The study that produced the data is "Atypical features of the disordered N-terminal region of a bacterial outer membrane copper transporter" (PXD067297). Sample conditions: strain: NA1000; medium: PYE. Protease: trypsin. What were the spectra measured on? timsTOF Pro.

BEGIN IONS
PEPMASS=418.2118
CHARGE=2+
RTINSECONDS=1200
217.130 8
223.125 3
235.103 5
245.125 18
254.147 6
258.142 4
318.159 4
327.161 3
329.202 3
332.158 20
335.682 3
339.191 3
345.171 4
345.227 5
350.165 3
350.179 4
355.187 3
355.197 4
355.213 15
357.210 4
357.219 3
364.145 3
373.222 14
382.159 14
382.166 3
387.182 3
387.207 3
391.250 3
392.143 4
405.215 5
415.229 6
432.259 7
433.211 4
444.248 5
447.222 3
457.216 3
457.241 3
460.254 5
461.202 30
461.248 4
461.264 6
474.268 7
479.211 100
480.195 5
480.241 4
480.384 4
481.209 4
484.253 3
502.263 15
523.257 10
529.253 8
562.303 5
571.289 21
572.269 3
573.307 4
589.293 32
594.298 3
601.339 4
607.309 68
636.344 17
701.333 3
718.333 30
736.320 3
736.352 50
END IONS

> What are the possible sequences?
VEKPFSE (fairly high, 95%)

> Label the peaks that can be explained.
245.13 (PF internal), 258.14 (EK internal), 332.16 (PFS internal), 335.68 (b6-H2O^2), 355.20 (EKP internal), 357.21 (b3), 364.15 (y3-H2O), 373.22 (KPF internal), 382.16 (y3), 460.25 (KPFS internal), 461.20 (y4-H2O), 479.21 (y4), 502.26 (EKPF internal), 589.29 (y5-H2O), 601.34 (b5), 607.31 (y5), 718.33 (y6-H2O), 736.35 (y6)

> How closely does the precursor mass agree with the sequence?
A theoretical m/z of 418.2134 puts the error at -3.9 ppm.

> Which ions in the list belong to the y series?
y3, y4, y5 and y6.